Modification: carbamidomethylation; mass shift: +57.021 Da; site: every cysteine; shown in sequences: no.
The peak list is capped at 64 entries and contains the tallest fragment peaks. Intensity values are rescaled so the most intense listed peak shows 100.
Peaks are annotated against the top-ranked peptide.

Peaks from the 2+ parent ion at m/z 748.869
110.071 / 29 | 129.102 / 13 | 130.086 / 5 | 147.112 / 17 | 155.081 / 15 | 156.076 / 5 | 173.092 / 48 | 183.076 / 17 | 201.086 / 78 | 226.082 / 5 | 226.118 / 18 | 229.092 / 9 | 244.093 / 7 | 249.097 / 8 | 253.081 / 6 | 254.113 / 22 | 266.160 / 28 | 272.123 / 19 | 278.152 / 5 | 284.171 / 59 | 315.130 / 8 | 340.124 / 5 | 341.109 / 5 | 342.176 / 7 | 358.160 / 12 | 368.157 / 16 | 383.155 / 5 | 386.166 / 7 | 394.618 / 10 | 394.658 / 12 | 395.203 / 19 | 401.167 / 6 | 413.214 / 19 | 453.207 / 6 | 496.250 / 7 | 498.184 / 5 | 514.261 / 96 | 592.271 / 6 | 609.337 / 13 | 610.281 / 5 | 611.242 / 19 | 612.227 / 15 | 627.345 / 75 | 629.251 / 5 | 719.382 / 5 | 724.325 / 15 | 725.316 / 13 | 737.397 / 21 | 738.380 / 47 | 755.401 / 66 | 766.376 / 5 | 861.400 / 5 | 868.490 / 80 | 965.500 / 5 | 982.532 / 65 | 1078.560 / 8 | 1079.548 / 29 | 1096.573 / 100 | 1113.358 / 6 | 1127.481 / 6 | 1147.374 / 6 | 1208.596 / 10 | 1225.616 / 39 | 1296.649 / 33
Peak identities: {"y(1) +K": 147.112, "y(2) +H": 284.171, "y(3) +E": 413.214, "y(4) +T": 514.261, "y(5) +I": 627.345, "y(6) +Q": 755.401, "y(7) +L": 868.490, "y(8) +N": 982.532, "y(9) +N": 1096.573, "y(10) +E": 1225.616, "y(11) +A": 1296.649, "b(2) +EA": 201.086, "b(3) +A": 272.123, "b(4) +E": 401.167, "b(6) +NN": 629.251, "y(1)-18": 129.102, "y(1)-17": 130.086, "y(2)-18": 266.160, "y(3)-18": 395.203, "y(4)-18": 496.250, "y(5)-18": 609.337, "y(6)-18": 737.397, "y(6)-17": 738.380, "y(8)-17": 965.500, "y(9)-18": 1078.560, "y(9)-17": 1079.548, "y(10)-17": 1208.596, "b(2)-18": 183.076, "b(3)-18": 254.113, "b(4)-18": 383.155, "b(5)-17": 498.184, "b(6)-18": 611.242, "b(6)-17": 612.227, "b(7)-18": 724.325, "b(7)-17": 725.316, "a(2)": 173.092, "EN-18 internal": 226.082, "NN internal": 229.092, "EN internal": 244.093, "AEN internal": 315.130, "NNL internal": 342.176, "TEH internal": 368.157, "AAEN internal": 386.166, "immonium H": 110.071}
Suggested sequence: EAAENNLQITEHK
Probability correct: 99%
Next best: -
Molecular formula: C62H101N19O24
Intensity explained: 89%
Bond coverage: 11 of 12
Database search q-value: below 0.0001
Stretches of unproven order: E1-A2

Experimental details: Species: Schistosoma mansoni. Dissected worm fragments were sonicated, denatured with RapiGest, reduced, alkylated and trypsin-digested; 700 ng of peptides per run were separated over a 90 min gradient on a Q Exactive HF in positive mode with Top16 DDA. Conditions of this sample: material: esophageal fragment of adult worm; time: adult, 45 days after mouse infection. Digested with trypsin. Instrument of acquisition: Q Exactive HF.